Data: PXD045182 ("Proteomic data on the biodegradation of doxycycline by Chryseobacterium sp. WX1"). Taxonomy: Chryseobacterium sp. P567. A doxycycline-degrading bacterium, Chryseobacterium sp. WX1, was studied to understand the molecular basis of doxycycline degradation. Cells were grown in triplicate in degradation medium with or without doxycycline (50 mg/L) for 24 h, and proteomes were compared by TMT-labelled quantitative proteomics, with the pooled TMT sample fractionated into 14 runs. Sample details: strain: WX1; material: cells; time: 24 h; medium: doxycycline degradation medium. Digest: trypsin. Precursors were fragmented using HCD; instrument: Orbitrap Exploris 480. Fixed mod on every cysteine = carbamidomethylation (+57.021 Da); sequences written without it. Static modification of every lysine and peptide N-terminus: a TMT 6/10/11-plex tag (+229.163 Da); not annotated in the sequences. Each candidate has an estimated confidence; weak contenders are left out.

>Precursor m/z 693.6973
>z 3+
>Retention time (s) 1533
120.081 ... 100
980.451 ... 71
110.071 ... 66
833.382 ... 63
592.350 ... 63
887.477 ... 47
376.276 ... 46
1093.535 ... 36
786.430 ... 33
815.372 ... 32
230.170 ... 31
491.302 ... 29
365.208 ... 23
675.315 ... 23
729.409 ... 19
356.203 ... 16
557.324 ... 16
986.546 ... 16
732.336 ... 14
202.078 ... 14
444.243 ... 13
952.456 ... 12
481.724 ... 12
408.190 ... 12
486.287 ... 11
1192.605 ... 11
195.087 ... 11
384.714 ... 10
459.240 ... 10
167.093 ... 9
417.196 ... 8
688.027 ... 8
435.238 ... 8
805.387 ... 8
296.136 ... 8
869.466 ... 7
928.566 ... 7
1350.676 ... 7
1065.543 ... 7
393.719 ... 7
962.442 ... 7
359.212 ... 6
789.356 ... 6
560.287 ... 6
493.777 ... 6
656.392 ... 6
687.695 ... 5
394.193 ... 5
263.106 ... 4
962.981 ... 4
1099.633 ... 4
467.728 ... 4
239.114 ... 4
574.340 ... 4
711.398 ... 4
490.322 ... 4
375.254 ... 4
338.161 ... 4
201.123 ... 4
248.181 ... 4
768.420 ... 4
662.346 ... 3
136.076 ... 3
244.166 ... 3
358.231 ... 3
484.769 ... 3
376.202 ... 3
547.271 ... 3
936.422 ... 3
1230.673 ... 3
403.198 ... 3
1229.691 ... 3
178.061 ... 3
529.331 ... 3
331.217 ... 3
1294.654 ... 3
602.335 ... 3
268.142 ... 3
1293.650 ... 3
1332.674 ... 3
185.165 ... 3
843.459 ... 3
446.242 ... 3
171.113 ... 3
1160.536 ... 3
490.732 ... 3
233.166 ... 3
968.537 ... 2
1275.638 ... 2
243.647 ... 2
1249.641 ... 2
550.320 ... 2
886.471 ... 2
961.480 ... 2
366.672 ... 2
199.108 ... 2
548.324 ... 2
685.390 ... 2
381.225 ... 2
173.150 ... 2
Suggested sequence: Q[Deamidated]SNDGTFLVTGHTDK (confidence 0.60) or QSN[Deamidated]DGTFLVTGHTDK (confidence 0.35)
Neutral mass: 2078.070 Da
Peak identities, assuming the first:
ion	m/z
immonium F	120.08
b7	980.45
immonium H	110.07
b6	833.38
y3	592.35
y6	887.48
y1	376.28
b8	1093.54
y5	786.43
b6-18	815.37
cleaved tag	230.17
y2	491.30
y4^2	365.21
b4	675.32
y4	729.41
y4-18^2	356.20
y7	986.55
b5	732.34
y6^2	444.24
a7	952.46
b9	1192.61
GH internal	195.09
y5-18^2	384.71
GH-28 internal	167.09
precursor-17^3	688.03
y6-18^2	435.24
a6	805.39
TGH internal	296.14
y6-18	869.47
b11	1350.68
a8	1065.54
y5^2	393.72
b7-18	962.44
b1	359.21
b3	560.29
y7^2	493.78
precursor-18^3	687.70
y8	1099.63
HT internal	239.11
y3-18	574.34
y4-18	711.40
VT internal	201.12
y5-18	768.42
y7-18^2	484.77
a1	331.22
b10+i	1294.65
b10	1293.65
b11-18	1332.67
b2	446.24
y7-18	968.54
b10-18	1275.64
y8^2	550.32